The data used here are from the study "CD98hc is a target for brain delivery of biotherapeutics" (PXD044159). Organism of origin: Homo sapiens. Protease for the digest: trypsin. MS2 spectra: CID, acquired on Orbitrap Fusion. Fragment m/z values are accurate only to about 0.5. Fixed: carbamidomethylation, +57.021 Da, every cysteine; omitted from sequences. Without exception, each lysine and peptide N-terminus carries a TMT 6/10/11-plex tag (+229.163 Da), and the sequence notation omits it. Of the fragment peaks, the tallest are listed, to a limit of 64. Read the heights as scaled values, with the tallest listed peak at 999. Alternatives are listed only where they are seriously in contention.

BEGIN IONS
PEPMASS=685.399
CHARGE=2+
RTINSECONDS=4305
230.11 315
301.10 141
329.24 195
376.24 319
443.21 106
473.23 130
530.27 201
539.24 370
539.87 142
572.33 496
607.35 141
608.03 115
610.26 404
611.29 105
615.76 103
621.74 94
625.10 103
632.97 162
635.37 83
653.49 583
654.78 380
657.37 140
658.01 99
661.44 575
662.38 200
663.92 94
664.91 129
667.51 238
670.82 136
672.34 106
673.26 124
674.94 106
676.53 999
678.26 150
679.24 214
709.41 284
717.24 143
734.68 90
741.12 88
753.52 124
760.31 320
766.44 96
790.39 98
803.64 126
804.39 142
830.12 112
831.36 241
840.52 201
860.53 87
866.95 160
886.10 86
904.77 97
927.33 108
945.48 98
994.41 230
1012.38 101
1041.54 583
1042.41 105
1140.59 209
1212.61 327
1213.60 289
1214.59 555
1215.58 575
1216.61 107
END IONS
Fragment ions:
a1: 301.10
b1: 329.24
y1: 376.24
b2: 443.21
b3: 530.27
y2: 539.24
y3: 610.26
y3 M+1: 611.29
b4: 661.44
b4 M+1: 662.38
prec-18^2: 676.53
y4: 709.41
b5: 760.31
b6: 831.36
y5: 840.52
y6: 927.33
b7: 994.41
y7: 1041.54
y7 M+1: 1042.41
Interpretation: VNSMVAYK
Assignment confidence: 99%
Explained intensity: 41%
Bond coverage: 7 of 7
Protein match: Mitotic spindle assembly checkpoint protein MAD2A (MAD2L1, Q13257)
Location: 193-200
Organism: Homo sapiens
Neutral mass: 1368.783 Da